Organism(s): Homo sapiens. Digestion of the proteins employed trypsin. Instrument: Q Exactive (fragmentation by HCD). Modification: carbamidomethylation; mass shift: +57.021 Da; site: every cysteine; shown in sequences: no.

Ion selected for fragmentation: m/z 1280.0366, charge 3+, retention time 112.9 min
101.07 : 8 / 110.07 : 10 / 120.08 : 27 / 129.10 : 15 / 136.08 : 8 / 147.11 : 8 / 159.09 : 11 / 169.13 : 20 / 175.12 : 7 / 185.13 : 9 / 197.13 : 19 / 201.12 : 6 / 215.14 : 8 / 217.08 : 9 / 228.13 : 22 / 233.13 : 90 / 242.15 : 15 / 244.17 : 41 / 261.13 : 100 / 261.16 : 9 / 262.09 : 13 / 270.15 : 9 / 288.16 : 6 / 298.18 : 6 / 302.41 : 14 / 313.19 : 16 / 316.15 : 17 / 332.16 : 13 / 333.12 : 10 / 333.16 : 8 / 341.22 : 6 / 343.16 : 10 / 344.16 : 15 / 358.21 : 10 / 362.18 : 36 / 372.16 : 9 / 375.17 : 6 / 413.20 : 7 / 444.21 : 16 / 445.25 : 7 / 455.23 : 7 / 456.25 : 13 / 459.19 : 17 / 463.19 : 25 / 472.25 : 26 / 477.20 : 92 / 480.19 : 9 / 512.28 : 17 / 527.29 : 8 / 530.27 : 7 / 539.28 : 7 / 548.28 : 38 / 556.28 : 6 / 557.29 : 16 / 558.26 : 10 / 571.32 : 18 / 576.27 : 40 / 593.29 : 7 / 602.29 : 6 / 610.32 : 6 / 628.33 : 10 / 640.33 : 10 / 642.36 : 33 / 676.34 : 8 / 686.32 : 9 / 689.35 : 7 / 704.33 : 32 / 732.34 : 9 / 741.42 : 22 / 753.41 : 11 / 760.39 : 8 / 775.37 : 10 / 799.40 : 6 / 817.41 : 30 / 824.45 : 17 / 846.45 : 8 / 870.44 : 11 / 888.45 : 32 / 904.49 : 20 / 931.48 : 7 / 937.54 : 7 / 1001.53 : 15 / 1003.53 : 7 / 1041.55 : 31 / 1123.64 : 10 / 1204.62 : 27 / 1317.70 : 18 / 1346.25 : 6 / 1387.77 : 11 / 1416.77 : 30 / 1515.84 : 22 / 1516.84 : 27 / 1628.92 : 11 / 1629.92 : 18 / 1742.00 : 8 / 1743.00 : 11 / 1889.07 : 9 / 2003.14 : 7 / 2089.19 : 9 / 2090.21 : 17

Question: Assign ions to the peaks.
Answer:
  147.11 y1 +K
  244.17 y2 +P
  358.21 y3 +N
  472.25 y4 +N
  571.32 y5 +V
  642.36 y6 +A
  741.42 y7 +V
  904.49 y8 +Y
  1041.55 y9 +H
  1204.62 y10 +Y
  1317.70 y11 +L
  1416.77 y12 +V
  1515.84 y13 +V
  1628.92 y14 +L
  1742.00 y15 +L
  1889.07 y16 +F
  2089.19 y18 +SL
  261.13 b2 +M(ox)I
  362.18 b3 +T
  477.20 b4 +D
  576.27 b5 +V
  704.33 b6 +Q
  817.41 b7 +L
  888.45 b8 +A
  1001.53 b9 +I
  129.10 y1-H2O
  455.23 y4-NH3
  197.13 b2-CH4SO
  298.18 b3-CH4SO
  344.16 b3-H2O
  413.20 b4-CH4SO
  459.19 b4-H2O
  512.28 b5-CH4SO
  558.26 b5-H2O
  640.33 b6-CH4SO
  686.32 b6-H2O
  753.41 b7-CH4SO
  799.40 b7-H2O
  824.45 b8-CH4SO
  870.44 b8-H2O
  937.54 b9-CH4SO
  233.13 a2
  548.28 a5
  676.34 a6
  185.13 internal LA
  201.12 internal SL
  215.14 internal IT
  217.08 internal TD
  228.13 internal VQ
  242.15 internal QL
  261.16 internal IF
  262.09 internal NM(ox)
  313.19 internal QLA
  316.15 internal TDV
  333.12 internal ANM(ox)
  333.16 internal FAN
  341.22 internal VQL
  343.16 internal DVQ
  375.17 internal NM(ox)L
  444.21 internal TDVQ
  456.25 internal DVQL
  480.19 internal FANM(ox)
  101.07 imm(Q)
  110.07 imm(H)
  120.08 imm(F)
  136.08 imm(Y)
  1516.84 y13 iso1
  1629.92 y14 iso1
  1743.00 y15 iso1
  2090.21 y18 iso1

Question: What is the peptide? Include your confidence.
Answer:
#1 M(ox)ITDVQLAIFANM(ox)LGVSLFLLVVLYHYVAVNNPK - fairly confident

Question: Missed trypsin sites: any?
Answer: None present.

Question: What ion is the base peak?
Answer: For m/z 261.13, the assignment is b2: the first 2 residues (MI), charge 1+.

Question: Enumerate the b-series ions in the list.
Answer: b2, b3, b4, b5, b6, b7, b8 and b9.